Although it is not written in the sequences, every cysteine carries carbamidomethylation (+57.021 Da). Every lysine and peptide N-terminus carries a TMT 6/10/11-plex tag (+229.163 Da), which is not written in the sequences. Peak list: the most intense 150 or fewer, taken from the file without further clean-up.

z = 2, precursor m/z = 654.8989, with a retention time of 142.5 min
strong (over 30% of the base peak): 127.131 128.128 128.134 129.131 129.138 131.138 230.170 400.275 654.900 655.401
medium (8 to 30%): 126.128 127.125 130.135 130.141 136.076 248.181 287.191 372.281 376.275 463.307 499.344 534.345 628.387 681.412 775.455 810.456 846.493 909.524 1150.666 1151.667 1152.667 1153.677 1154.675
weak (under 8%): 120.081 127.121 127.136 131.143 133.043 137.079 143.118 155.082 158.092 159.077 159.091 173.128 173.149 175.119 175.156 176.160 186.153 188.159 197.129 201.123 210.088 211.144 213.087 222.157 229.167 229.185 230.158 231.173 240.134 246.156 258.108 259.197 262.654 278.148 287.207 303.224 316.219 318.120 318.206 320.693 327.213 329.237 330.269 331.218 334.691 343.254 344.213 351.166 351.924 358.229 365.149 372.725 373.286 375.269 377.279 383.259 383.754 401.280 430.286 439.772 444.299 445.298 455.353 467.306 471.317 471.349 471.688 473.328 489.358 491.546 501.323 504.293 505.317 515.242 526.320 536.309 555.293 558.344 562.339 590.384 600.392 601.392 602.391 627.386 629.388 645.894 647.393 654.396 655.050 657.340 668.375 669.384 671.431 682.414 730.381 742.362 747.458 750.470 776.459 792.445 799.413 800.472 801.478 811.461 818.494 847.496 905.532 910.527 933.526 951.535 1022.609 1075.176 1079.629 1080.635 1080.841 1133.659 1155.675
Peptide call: GIVEFASK
Estimated confidence: confident, 99%
Molecular formula: C55[13C]8H103N11[15N]2O16; Intensity explained: 76%; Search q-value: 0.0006; Protein match: Splicing factor, proline- and glutamine-rich (SFPQ, P23246); Residues: 414-421; Species: Homo sapiens; Precursor neutral mass: 1307.783 Da; Order taken from the database: none
Fragment annotation:
ion	m/z
immonium F	120.081
reporter	126.128
reporter	127.121
reporter	127.125
reporter	127.131
reporter	127.136
reporter	128.128
reporter	128.134
reporter	129.131
reporter	129.138
reporter	130.135
reporter	130.141
reporter	131.138
reporter	131.143
internal-AS	159.077
tag ion	230.170
tag ion isotope	231.173
a(1)	259.197
b(1)	287.191
a(2)	372.281
a(2) isotope	373.286
y(1)	376.275
y(1) isotope	377.279
b(2)	400.275
b(2) isotope	401.280
y(2)-H2O	445.298
y(2)	463.307
a(3)	471.349
b(3)	499.344
y(3)	534.345
a(4)	600.392
a(4) isotope	601.392
b(4)	628.387
b(4) isotope	629.388
precursor-H2O^2	645.894
precursor^2	654.900
precursor^2 isotope	655.401
y(4)	681.412
y(4) isotope	682.414
a(5)	747.458
b(5)	775.455
b(5) isotope	776.459
y(5)-H2O	792.445
y(5)	810.456
y(5) isotope	811.461
a(6)	818.494
b(6)	846.493
b(6) isotope	847.496
a(7)	905.532
y(6)	909.524
y(6) isotope	910.527
b(7)	933.526
y(7)	1022.609

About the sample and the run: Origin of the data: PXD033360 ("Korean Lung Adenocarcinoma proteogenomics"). The biological source of the sample is Homo sapiens. The sample: material: lung tissue; clinical group: never-smoker lung adenocarcinoma without EGFR or ALK alteration; extract: tryptic peptides, high-pH reversed-phase fraction, global proteome; fraction: 15. Peptides were generated by digestion with trypsin. Instrument and fragmentation method: Q Exactive, HCD.